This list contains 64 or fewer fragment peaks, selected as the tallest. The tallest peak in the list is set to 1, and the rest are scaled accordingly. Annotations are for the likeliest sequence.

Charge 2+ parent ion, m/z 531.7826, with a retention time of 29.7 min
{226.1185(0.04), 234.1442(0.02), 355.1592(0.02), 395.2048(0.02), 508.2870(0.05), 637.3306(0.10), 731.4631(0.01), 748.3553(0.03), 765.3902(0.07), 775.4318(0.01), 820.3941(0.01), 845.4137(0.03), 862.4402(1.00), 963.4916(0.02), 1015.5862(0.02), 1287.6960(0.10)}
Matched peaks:
- 226.12: PQ internal
- 355.16: PQE internal
- 395.20: y3
- 508.29: y4
- 637.33: y5
- 748.36: y6-17
- 765.39: y6
- 845.41: y7-17
- 862.44: y7
- 963.49: y8
Match: VTPQEIGYR
Confidence: 99%
Could also be: n/a
PTMs: none
Elemental formula: C47H75N13O15
Calculated mass: 1061.5506 Da
Error: +0.1 ppm
Share of listed intensity explained: 89%
Neutral mass: 1061.551 Da

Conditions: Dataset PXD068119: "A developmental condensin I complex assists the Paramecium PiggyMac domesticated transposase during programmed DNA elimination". The sample was obtained from Paramecium tetraurelia. Peptides were generated by digestion with trypsin. The experiment used timsTOF Pro 2 as its mass spectrometer.